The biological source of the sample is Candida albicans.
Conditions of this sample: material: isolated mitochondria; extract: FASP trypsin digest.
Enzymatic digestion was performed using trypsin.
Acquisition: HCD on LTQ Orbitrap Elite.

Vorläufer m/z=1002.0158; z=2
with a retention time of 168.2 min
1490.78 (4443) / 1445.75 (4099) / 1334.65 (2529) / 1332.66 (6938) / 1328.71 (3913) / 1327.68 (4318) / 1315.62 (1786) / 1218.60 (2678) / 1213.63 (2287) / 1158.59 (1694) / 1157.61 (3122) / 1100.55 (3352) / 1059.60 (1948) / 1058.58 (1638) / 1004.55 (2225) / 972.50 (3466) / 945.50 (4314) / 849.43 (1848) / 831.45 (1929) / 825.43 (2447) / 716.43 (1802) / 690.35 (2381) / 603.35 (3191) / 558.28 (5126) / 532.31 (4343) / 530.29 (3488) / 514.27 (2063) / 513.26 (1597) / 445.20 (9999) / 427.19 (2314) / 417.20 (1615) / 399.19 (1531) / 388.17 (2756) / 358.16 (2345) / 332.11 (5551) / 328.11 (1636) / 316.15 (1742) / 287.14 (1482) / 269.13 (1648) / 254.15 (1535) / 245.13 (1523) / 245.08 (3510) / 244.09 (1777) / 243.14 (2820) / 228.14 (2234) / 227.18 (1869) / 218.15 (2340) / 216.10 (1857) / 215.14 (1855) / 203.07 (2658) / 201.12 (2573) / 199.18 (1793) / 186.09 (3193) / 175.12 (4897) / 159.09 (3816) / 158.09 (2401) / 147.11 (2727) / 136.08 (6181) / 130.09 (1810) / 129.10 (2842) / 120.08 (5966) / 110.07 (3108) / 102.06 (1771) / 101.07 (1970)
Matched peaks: 102.06 is imm. E; 129.10 is y1-H2O; 130.09 is y1-NH3; 147.11 is y1; 201.12 is b2; 218.15 is y2; 316.15 is b3; 332.11 is internal-SDE; 358.16 is internal-DEL; 388.17 is internal-INC(+57.02); 417.20 is a4; 427.19 is b4-H2O; 445.20 is b4; 532.31 is y5; 558.28 is b5; 603.35 is y6; 716.43 is y7; 831.45 is y8; 945.50 is y9; 1058.58 is y10; 1218.60 is y11; 1315.62 is y12-NH3; 1332.66 is y12; 1445.75 is y13
Interpretation: ISDELINC(+57.02)LNDLASNLAK
Conf.: high, 99%
Mods: carbamidomethylation on C8 | Chemical formula: C84H143N23O31S | Calculated monoisotopic mass: 2002.0041 Da | Precursor mass error: +6.5 ppm | Matched intensity: 42% | Bonds covered: 14 of 17 | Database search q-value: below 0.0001 | From protein: Uncharacterized protein (NUE2, A0A1D8PD60) | Residues: 277-294 | Species: Candida albicans | Neutral mass: 2002.017 Da
Probably co-isolated: NATNLYNLQFFFENIR/2 at m/z 1002.51, with 175.12 is y1; 186.09 is b2; 287.14 is b3; 825.43 is y6; 972.50 is y7; 1100.55 is y8; 1327.68 is y10